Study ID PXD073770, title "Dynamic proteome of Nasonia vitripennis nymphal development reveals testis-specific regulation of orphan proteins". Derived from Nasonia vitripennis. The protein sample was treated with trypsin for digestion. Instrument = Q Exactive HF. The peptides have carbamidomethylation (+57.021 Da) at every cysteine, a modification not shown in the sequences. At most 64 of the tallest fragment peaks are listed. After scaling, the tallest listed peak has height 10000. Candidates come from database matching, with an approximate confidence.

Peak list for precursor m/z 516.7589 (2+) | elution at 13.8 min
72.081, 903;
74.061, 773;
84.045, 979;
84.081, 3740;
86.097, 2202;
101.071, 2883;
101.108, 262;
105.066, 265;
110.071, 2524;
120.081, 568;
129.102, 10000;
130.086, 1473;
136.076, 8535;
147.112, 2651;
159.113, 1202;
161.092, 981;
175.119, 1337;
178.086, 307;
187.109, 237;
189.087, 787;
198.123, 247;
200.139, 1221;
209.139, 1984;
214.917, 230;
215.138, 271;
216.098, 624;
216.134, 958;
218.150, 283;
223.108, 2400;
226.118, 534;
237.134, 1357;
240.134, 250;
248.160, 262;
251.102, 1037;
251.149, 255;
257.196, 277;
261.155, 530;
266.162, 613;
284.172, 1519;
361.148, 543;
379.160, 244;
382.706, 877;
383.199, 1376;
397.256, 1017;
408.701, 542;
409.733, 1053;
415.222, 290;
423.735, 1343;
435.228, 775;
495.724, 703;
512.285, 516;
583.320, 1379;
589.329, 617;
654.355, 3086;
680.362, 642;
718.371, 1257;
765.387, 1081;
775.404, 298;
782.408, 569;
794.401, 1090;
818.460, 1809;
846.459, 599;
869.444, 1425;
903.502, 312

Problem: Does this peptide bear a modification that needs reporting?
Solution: Negative.

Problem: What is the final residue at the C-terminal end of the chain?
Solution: K = lysine.

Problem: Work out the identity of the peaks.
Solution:
129.102: y1-H2O
136.076: imm Y
84.081: imm K-NH3
654.355: y6
101.071: imm Q
147.112: y1
110.071: imm H
223.108: a2
86.097: imm L/I
284.172: y2
130.086: y1-NH3
869.444: y8
583.320: y5
383.199: y7-NH3^2+
765.387: y7-NH3
251.102: b2
397.256: y3
84.045: imm Q-NH3
382.706: y7-H2O^2+
435.228: y8^2+
216.098: SQ internal
266.162: y2-H2O
782.408: y7
361.148: b3-H2O
512.285: y4
101.108: imm K
251.149: LH internal
379.160: b3

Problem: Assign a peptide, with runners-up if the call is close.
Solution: YSQAADLHK [almost certain, 99%]